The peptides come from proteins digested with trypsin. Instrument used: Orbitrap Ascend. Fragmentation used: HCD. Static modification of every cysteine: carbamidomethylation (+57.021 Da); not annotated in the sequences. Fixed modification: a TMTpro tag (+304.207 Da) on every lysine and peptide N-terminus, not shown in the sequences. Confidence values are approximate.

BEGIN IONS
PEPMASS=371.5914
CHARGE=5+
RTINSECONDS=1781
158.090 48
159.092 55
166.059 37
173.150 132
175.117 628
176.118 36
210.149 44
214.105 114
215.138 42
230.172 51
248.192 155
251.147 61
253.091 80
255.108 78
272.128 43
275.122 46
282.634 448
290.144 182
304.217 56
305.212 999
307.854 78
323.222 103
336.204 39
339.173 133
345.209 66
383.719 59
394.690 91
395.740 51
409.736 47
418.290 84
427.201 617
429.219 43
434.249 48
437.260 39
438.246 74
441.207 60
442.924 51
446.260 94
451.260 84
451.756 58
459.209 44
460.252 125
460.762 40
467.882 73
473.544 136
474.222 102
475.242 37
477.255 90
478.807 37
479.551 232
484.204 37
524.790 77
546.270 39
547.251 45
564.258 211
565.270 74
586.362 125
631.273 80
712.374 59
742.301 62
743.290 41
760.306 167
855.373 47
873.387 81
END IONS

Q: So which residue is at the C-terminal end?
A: It is arginine (R).

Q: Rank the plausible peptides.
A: LDRETEELHHDR (very strong, 99%)

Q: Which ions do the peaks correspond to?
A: 158.09 = y1-NH3, 175.12 = y1, 176.12 = y1 13C, 214.11 = y3++, 251.15 = int. LH, 253.09 = int. HD, 272.13 = y2-H2O, 275.12 = int. HH, 282.63 = y4++, 290.14 = y2, 305.21 = whole tag, 336.20 = b3-H2O++, 339.17 = y5++, 345.21 = b3++, 394.69 = y6-H2O++, 409.74 = b4++, 418.29 = b1, 427.20 = y3, 441.21 = y10+++, 451.26 = b5-H2O++, 459.21 = y7-H2O++, 460.25 = b5++, 479.55 = y11+++, 564.26 = y4